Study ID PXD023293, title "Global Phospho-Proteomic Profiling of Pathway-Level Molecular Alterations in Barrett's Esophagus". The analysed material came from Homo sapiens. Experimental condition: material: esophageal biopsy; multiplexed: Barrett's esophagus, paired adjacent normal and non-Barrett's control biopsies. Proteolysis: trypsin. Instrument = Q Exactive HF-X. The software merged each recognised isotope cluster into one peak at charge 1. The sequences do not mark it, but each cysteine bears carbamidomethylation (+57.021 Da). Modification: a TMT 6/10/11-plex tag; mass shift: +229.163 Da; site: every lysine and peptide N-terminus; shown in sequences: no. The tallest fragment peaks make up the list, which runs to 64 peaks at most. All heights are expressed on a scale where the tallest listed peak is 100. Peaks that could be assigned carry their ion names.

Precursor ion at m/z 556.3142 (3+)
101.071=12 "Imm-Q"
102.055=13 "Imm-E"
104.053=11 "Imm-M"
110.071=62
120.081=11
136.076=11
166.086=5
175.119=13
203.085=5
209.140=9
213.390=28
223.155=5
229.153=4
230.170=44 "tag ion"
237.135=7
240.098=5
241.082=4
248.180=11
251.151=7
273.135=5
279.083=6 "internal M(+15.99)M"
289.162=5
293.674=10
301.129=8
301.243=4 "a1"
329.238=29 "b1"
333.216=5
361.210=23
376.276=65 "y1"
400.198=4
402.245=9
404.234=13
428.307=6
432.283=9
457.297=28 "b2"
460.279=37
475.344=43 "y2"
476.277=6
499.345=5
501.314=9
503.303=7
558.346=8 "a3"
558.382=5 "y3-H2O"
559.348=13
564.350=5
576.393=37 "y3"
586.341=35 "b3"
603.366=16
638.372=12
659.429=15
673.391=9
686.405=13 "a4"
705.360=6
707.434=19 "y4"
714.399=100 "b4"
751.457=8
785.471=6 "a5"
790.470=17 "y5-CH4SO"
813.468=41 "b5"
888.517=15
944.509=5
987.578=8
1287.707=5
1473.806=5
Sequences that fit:
- VQEQVM(+15.99)MTVK (leaning, 80%)
- VQEQVMM(+15.99)TVK (doubtful, 20%)
Too few site-determining ions to place the modification firmly.
Protein's organism: Homo sapiens